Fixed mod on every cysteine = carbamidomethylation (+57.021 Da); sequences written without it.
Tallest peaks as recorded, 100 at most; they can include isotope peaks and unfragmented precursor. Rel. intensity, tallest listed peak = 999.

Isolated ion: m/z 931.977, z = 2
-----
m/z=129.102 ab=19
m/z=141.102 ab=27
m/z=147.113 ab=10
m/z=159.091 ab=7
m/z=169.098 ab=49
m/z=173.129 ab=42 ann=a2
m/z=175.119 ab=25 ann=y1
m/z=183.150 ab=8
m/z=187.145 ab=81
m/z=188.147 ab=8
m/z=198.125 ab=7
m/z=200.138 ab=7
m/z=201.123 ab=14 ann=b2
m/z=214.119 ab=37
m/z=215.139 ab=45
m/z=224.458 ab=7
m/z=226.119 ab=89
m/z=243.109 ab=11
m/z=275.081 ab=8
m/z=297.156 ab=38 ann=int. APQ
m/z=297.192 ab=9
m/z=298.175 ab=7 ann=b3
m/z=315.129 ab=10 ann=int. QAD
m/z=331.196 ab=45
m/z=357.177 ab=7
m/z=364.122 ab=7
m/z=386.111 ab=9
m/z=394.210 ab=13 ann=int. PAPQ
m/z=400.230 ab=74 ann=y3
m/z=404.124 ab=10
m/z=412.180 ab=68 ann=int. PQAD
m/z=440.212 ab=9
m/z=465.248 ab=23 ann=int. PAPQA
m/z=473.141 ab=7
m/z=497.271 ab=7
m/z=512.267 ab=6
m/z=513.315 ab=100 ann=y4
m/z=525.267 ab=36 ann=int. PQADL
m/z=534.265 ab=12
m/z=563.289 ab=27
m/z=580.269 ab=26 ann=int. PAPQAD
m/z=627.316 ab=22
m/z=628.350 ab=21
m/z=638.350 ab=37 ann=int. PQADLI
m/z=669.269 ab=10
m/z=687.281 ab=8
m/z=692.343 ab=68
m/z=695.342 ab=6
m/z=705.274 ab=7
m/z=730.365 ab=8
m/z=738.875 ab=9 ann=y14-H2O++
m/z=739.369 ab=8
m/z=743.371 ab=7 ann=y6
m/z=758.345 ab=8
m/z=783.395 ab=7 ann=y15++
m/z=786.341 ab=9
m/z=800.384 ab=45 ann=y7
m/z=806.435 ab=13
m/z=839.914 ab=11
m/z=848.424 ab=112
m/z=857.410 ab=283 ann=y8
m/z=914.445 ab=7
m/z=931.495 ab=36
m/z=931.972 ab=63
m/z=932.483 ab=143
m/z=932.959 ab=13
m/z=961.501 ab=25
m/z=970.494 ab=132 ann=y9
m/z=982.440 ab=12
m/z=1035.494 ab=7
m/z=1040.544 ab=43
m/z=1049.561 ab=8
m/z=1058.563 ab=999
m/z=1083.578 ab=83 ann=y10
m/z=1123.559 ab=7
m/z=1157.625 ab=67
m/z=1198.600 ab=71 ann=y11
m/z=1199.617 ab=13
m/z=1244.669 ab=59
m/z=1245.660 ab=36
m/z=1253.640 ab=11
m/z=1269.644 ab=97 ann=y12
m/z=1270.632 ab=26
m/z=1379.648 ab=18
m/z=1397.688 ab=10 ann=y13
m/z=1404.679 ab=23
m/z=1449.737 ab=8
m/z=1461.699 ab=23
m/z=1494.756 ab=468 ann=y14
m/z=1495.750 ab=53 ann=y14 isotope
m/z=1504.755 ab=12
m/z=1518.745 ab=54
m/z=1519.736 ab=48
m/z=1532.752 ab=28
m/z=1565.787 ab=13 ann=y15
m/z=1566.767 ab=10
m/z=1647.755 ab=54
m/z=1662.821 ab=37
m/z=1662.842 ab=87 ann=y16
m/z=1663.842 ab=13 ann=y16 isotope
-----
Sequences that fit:
* SIPAPQADLIGGDDLPQR (confidence 90%)
Chemical formula: C80H131N23O28
Explained intensity: 41%
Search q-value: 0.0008
Stretches of unproven order: S1-I2, P16-Q17

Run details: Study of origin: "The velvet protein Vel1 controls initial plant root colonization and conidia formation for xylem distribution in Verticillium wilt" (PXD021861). Biological source: Verticillium dahliae JR2. Digested with trypsin. Mass spectrometer used: Q Exactive HF. The peak lists were processed by MaxQuant, which moves fragments of known charge to their 1+ m/z.